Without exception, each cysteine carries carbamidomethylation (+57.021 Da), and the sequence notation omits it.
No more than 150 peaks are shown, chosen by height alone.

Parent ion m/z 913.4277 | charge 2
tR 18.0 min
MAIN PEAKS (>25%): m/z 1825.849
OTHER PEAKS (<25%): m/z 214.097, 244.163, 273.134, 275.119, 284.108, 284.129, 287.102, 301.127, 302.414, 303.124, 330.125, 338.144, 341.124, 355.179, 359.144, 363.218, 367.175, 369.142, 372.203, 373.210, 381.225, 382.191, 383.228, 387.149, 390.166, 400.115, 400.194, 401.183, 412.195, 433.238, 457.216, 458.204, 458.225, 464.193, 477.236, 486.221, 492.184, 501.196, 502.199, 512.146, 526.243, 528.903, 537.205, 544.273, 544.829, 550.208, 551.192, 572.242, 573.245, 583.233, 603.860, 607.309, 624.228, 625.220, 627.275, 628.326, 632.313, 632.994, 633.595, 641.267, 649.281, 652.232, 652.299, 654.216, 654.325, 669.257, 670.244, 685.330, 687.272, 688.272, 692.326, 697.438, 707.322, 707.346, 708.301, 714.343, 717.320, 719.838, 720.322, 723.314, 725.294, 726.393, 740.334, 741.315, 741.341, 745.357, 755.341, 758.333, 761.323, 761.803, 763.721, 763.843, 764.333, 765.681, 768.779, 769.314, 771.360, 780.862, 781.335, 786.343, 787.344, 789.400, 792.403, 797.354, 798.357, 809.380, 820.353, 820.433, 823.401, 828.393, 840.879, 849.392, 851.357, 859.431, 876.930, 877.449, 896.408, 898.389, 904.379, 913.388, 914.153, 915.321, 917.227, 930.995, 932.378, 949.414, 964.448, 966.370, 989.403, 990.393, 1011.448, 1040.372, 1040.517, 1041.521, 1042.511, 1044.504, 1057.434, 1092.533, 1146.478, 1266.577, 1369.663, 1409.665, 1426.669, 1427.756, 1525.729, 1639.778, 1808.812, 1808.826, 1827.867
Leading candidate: WNVGDDVYGIYYHPK
Match confidence: 99%
Modified residues: none
Monoisotopic mass: 1824.8471 Da
Precursor mass error: -3.4 ppm
Matched intensity: 63%
Cleavages seen: 12 of 14
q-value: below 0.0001
From protein: Protein AST2 (AST2, P39945)
Protein positions: 128-142
Neutral mass: 1824.841 Da
Residues whose order the peaks leave open: P14-K15
Explained peaks: 244.163 [y_2] | 273.134 [a_2] | 284.108 [b_2-NH3] | 301.127 [b_2] | 372.203 [a_3] | 381.225 [y_3] | 382.191 [b_3-H2O] | 387.149 [int VGDD] | 400.194 [b_3] | 457.216 [b_4] | 464.193 [int YYH] | 572.242 [b_5] | 573.245 [b_5 M+1] | 669.257 [b_6-H2O] | 670.244 [b_6-NH3] | 685.330 [y_11++] | 687.272 [b_6] | 688.272 [b_6 M+1] | 707.346 [y_5] | 769.314 [b_7-NH3] | 786.343 [b_7] | 787.344 [b_7 M+1] | 820.433 [y_6] | 877.449 [y_7] | 932.378 [b_8-NH3] | 949.414 [b_8] | 989.403 [b_9-NH3] | 1040.517 [y_8] | 1041.521 [y_8 M+1] | 1369.663 [y_11] | 1426.669 [y_12] | 1525.729 [y_13] | 1639.778 [y_14] | 1825.849 [prec]

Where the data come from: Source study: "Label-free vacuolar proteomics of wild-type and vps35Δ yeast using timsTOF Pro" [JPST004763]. Organism(s): Saccharomyces cerevisiae. Sample conditions: strain: BY4741; material: isolated vacuoles; genotype: vps35 deletion; time: stationary phase. Digestion was done with trypsin. MS instrument: timsTOF Pro.